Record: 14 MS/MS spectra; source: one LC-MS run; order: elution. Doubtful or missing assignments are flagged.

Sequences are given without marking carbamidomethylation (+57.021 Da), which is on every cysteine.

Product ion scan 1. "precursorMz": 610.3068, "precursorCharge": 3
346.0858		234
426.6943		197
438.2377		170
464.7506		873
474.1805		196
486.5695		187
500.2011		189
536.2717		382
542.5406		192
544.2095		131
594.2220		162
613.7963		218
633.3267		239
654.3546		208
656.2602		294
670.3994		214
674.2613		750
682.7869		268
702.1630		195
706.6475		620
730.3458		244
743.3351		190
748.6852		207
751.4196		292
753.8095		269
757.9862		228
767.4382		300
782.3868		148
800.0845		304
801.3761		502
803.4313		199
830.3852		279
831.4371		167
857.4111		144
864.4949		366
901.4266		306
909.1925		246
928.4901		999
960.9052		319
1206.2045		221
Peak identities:
| m/z | ion |
|---|---|
| 831.44 | y7 |
| 928.49 | y8 |
| 464.75 | y8++ |
| 801.38 | y14++ |
| 830.39 | b7 |
| 901.43 | b8 |
| 654.35 | y6-CH4SO |
| 767.44 | y7-CH4SO |
| 864.49 | y8-CH4SO |
| 346.09 | DDD internal |
| 474.18 | KDDD internal |
Best candidate: VKDDDEKAPLSM(+15.99)THVK [90%]
PTMs: oxidation on M12 | Formula: C77H129N21O28S | Bonds covered: 4 of 15

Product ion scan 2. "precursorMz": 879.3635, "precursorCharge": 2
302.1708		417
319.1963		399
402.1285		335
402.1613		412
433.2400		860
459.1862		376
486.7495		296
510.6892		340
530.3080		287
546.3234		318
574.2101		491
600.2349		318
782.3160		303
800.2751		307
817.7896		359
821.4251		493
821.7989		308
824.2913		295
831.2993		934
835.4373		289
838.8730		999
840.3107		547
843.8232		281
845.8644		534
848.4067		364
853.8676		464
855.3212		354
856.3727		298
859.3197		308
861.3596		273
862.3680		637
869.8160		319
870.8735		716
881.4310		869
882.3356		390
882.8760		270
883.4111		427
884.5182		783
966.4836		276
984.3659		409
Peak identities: none
Best candidate: no reliable match

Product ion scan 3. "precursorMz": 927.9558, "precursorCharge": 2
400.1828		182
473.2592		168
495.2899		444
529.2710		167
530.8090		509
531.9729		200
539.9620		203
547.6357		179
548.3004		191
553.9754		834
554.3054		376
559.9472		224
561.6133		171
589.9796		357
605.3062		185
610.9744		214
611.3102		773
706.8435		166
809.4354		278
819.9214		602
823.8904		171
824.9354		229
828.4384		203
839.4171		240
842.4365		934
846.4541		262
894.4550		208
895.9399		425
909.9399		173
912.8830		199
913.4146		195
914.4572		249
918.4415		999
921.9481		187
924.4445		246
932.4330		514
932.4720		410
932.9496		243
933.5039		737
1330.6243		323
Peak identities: none
Best candidate: none found

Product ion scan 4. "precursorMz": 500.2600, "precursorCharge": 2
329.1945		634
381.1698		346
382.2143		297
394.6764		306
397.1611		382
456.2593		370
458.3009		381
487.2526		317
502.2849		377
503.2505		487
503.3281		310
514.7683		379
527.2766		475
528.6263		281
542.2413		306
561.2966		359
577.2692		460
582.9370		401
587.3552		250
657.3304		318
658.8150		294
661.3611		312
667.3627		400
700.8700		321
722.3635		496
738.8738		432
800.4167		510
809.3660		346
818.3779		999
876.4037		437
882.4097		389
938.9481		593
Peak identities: none
Best candidate: none found

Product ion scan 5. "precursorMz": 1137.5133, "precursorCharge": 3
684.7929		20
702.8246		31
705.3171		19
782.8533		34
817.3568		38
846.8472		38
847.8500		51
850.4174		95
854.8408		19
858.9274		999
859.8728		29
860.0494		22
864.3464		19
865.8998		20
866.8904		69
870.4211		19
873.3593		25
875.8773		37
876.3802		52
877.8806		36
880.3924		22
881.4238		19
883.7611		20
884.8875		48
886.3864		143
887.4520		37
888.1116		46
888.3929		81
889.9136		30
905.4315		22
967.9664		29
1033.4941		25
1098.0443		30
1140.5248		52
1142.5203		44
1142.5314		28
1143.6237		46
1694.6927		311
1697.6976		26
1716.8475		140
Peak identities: none
Best candidate: unknown

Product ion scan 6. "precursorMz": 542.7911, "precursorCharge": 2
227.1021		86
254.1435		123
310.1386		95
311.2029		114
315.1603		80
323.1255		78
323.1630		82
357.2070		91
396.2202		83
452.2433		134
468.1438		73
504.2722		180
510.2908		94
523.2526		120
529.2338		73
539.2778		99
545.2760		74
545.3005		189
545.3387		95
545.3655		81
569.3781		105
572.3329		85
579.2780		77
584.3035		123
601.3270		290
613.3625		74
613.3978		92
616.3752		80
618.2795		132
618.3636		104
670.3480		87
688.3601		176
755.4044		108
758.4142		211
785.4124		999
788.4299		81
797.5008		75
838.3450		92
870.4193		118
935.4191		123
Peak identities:
| m/z | ion |
|---|---|
| 504.27 | y4 |
| 601.33 | y5 |
| 688.36 | y6 |
| 785.41 | y7 |
| 584.30 | y5-NH3 |
| 670.35 | y6-H2O |
Best candidate: WLPSPETVR [85%]; none of these [15%]
PTMs: none | Formula: C50H77N13O14 | Bonds covered: 4 of 8

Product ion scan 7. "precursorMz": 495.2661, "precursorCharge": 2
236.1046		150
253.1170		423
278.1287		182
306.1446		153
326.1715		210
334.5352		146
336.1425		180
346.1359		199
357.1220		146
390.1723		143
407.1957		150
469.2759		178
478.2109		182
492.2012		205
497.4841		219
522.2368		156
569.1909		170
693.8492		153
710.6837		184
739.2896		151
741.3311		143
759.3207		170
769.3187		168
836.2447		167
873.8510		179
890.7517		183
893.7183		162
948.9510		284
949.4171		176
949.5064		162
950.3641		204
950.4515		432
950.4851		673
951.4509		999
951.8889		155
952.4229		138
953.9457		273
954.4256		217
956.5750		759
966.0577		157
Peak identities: none
Best candidate: unknown

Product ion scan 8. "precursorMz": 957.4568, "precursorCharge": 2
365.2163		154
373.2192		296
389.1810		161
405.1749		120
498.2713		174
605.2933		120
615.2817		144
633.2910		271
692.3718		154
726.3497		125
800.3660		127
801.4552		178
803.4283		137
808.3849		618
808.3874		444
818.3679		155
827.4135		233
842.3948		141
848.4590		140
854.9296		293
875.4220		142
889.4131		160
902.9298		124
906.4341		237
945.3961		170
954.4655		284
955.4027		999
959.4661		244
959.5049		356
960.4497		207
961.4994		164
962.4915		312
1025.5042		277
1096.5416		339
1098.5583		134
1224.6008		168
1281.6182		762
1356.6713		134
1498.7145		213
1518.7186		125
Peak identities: none
Best candidate: unknown

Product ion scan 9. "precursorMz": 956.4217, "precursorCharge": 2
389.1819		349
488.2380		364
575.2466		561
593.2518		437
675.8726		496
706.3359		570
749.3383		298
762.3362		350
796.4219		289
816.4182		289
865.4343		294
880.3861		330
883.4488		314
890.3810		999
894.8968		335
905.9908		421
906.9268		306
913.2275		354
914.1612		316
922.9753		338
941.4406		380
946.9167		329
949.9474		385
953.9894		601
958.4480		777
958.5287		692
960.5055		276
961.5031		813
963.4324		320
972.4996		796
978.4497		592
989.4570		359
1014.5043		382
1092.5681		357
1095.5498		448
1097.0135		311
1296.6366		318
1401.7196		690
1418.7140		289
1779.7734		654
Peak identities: none
Best candidate: no confident match

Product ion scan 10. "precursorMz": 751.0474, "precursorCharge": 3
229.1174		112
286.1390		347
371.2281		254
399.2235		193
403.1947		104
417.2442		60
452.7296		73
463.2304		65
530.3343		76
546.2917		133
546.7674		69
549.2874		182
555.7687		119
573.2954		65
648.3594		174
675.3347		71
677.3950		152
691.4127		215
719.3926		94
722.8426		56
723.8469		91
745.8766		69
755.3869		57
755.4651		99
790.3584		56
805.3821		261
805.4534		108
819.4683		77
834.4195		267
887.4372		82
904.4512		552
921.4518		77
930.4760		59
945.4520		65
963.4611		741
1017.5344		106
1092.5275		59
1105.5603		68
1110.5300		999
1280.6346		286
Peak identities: none
Best candidate: no reliable match

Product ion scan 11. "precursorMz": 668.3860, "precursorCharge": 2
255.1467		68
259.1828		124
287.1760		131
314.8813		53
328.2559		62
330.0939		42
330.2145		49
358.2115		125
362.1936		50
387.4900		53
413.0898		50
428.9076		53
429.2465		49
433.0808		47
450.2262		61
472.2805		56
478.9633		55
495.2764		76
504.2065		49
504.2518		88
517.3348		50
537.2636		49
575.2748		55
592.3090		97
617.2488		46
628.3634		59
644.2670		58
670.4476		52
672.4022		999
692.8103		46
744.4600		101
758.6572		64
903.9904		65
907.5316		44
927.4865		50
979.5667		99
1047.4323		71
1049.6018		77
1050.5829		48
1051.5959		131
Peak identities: none
Best candidate: no peptide assigned

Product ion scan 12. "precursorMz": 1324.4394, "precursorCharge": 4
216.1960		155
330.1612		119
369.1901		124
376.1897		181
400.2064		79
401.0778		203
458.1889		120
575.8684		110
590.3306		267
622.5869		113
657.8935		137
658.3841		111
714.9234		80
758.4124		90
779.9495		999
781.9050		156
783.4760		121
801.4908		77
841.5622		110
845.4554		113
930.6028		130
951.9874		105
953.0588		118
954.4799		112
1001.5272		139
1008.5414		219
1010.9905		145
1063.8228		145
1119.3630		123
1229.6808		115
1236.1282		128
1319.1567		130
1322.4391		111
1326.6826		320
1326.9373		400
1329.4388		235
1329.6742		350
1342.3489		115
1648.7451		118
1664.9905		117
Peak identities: none
Best candidate: not identified

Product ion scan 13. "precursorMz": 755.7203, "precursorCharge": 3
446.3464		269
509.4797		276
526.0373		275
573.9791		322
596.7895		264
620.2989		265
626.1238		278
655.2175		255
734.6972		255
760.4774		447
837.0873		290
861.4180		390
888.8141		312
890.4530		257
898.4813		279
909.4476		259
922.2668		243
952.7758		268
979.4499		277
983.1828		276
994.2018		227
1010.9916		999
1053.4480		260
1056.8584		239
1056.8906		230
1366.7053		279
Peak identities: none
Best candidate: no confident match

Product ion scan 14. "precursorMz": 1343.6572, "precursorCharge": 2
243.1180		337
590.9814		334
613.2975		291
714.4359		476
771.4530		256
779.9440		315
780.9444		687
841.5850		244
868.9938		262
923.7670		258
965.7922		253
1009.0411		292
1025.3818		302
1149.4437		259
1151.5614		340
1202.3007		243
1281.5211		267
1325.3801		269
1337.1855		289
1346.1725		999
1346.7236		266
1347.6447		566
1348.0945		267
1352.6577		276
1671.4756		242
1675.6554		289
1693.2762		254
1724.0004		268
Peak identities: none
Best candidate: not identified

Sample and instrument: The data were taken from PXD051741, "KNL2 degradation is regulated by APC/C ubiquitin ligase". Material from Arabidopsis thaliana was analysed. GS-tagged KNL2 was affinity-purified on IgG magnetic beads from PSB-D cell extracts, separated by SDS-PAGE, and the gel lanes were sliced and digested in-gel with trypsin. Peptides were run on a C18 nanoLC coupled to a maXis plus UHR-QTOF with DDA and CID. Recorded for this sample: extract: IgG bead affinity purification, in-gel tryptic digest. The digesting enzyme was trypsin. Measurements were performed with maXis as the instrument.